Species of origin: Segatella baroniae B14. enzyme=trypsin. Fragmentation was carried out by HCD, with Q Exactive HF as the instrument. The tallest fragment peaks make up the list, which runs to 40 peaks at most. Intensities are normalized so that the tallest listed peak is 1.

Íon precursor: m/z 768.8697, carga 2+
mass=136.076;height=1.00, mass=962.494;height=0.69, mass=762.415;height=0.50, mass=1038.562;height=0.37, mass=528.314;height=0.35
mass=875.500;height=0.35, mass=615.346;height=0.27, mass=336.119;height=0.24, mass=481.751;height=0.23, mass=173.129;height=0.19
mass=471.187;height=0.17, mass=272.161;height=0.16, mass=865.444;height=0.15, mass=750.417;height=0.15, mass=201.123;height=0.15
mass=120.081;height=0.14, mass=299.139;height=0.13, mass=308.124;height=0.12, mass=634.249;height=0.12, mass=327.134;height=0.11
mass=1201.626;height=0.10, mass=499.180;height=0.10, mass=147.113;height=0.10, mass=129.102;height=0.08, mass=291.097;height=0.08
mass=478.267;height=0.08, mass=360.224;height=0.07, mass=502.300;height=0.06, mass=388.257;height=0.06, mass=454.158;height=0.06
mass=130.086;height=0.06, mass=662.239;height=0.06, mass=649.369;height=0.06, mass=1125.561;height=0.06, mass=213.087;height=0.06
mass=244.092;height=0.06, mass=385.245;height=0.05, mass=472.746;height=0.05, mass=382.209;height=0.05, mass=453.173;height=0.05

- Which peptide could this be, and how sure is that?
  N(deam)GYYYIFSPAGGVK
Reliability: 98%
Other possibilities: -

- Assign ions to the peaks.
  {"136.076": "imm Y", "762.415": "y8", "1038.562": "y10", "528.314": "y6", "875.500": "y9", "615.346": "y7", "336.119": "b3", "471.187": "a4", "120.081": "imm F", "299.139": "internal-YY-CO", "308.124": "a3", "327.134": "internal-YY", "1201.626": "y11", "499.180": "b4", "147.113": "y1", "129.102": "y1-H2O", "360.224": "y4", "130.086": "y1-NH3", "382.209": "internal-PAGGV"}